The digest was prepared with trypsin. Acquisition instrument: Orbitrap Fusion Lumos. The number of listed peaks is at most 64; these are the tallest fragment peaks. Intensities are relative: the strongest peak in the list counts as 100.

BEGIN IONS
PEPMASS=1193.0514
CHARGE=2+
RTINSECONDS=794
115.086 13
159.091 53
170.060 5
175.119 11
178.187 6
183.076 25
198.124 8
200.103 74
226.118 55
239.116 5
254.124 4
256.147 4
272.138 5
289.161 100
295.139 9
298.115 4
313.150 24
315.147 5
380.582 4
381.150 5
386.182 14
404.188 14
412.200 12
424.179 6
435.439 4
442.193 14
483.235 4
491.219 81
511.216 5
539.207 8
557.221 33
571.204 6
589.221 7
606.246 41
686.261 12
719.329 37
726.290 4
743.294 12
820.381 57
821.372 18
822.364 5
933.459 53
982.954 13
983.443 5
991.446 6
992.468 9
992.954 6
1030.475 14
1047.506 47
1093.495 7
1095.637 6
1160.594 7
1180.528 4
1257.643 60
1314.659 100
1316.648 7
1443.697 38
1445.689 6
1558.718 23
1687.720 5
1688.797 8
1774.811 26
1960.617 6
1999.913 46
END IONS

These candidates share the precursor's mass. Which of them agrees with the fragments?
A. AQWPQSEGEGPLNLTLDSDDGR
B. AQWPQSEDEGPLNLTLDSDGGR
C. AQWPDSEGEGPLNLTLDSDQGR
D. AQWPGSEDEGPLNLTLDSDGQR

Choice B (AQWPQSEDEGPLNLTLDSDGGR). Per candidate, the matched b and y ions number 8 for A, 20 for B, 6 for C and 6 for D.

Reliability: confident
Identified fragments:
m/z 159.091: imm. W
m/z 175.119: y1
m/z 183.076: b2-NH3
m/z 198.124: internal PQ-CO
m/z 200.103: b2
m/z 226.118: internal PQ
m/z 272.138: y3-NH3
m/z 289.161: y3
m/z 295.139: internal PQS-H2O
m/z 313.150: internal PQS
m/z 315.147: internal QW
m/z 386.182: b3
m/z 404.188: y4
m/z 412.200: internal QWP
m/z 442.193: internal PQSE
m/z 483.235: b4
m/z 491.219: y5
m/z 557.221: internal PQSED
m/z 589.221: y6-NH3
m/z 606.246: y6
m/z 686.261: internal PQSEDE
m/z 719.329: y7
m/z 820.381: y8
m/z 933.459: y9
m/z 991.446: y19-H2O²⁺
m/z 1030.475: y10-NH3
m/z 1047.506: y10
m/z 1093.495: y20²⁺
m/z 1160.594: y11
m/z 1257.643: y12
m/z 1314.659: y13
m/z 1443.697: y14
m/z 1558.718: y15
m/z 1774.811: y17
m/z 1999.913: y19